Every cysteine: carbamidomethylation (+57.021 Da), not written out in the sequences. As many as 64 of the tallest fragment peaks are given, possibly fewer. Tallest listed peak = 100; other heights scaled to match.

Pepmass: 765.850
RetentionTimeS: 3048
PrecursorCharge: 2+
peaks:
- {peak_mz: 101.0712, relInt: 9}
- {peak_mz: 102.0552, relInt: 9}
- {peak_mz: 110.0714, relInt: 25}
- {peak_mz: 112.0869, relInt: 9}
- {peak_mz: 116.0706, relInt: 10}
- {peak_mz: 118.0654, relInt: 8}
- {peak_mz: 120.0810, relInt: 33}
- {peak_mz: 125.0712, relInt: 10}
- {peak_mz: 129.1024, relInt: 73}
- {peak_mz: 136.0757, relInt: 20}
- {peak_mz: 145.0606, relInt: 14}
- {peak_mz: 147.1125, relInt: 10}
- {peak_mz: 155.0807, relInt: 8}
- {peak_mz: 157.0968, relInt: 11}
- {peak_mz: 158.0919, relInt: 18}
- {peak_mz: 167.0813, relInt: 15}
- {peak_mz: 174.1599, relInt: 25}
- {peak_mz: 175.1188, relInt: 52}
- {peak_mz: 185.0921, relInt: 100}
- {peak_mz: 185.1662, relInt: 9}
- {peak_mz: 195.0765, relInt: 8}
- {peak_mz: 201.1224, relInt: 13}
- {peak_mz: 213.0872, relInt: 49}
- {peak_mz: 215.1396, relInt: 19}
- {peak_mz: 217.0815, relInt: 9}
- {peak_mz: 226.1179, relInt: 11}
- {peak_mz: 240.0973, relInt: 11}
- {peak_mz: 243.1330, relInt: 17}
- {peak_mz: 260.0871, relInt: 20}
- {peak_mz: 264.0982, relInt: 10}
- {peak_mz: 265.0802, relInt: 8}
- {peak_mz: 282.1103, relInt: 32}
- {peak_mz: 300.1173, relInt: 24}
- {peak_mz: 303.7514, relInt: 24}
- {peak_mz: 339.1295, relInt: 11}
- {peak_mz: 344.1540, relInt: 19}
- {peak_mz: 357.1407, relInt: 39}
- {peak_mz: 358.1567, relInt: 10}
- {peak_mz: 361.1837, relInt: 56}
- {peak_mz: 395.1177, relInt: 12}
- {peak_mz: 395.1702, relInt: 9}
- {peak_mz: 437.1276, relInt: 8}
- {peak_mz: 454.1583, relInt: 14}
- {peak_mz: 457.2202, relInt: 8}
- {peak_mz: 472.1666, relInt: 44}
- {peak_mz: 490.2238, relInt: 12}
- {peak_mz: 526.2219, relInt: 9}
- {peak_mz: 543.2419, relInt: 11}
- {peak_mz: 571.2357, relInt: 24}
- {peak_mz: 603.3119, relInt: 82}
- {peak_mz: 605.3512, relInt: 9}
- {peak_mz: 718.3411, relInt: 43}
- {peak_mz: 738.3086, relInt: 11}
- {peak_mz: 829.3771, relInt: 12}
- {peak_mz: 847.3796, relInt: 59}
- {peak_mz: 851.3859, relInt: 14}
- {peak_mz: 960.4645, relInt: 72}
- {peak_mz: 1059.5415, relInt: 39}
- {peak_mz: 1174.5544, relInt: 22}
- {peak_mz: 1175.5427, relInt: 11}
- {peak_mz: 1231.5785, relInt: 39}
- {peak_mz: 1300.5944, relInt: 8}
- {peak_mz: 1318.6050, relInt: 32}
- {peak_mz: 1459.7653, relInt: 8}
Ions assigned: 102.06 imm(E), 112.09 imm(R-NH3), 145.06 internal-SG, 158.09 y1-NH3, 175.12 y1, 185.09 a2, 195.08 b2-H2O, 213.09 b2, 215.14 internal-IE-CO, 243.13 internal-IE, 260.09 internal-SGD, 282.11 b3-H2O, 300.12 b3, 339.13 b4-H2O, 344.15 y3-NH3, 357.14 b4, 361.18 y3, 454.16 b5-H2O, 472.17 b5, 490.22 y4, 543.24 a6, 571.24 b6, 603.31 y5, 718.34 y6, 829.38 y7-H2O, 847.38 y7, 960.46 y8, 1059.54 y9, 1174.55 y10, 1231.58 y11, 1300.59 y12-H2O, 1318.61 y12
Assignment: DPSGDVIEDLEGER
Assignment confidence: confident
Elemental formula: C62H99N17O28 | Cleavages seen: 11 of 13 | Species: Drosophila melanogaster

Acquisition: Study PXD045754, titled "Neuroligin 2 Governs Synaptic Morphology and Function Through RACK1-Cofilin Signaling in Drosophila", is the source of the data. Sample organism: Drosophila melanogaster. Pull-down of protein complexes from Drosophila adult head lysates with GFP-Trap agarose or GST antibody plus Protein A/G agarose; trypsin digestion; LC-MS/MS on Q Exactive; searched against UniProt Drosophila proteins. Sample conditions: extract: affinity pull-down. The protein sample was treated with trypsin for digestion. MS2 spectra: HCD, acquired on Q Exactive.